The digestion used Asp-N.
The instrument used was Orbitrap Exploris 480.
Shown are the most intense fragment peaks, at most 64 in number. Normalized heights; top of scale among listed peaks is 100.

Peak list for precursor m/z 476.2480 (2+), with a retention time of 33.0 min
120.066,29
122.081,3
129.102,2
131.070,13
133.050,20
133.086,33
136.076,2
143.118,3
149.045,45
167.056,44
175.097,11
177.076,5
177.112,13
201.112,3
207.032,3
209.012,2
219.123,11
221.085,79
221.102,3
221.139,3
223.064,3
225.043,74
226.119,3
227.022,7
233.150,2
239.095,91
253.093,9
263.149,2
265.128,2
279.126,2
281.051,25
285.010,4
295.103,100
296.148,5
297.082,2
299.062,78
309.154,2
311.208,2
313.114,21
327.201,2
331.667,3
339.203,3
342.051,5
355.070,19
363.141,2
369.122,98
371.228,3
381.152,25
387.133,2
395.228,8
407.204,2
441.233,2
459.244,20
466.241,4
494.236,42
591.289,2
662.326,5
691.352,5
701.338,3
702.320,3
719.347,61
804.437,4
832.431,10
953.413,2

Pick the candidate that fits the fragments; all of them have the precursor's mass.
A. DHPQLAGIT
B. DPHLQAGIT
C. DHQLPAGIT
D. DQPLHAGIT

The answer is C.

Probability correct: 99%
Annotation:
120.066  y(1)
233.150  y(2)
253.093  b(2)
296.148  b(5)^2+
331.667  b(6)^2+
363.141  b(3)-18
381.152  b(3)
466.241  a(4)
494.236  b(4)
591.289  b(5)
662.326  b(6)
691.352  a(7)
701.338  b(7)-18
702.320  b(7)-17
719.347  b(7)
804.437  a(8)
832.431  b(8)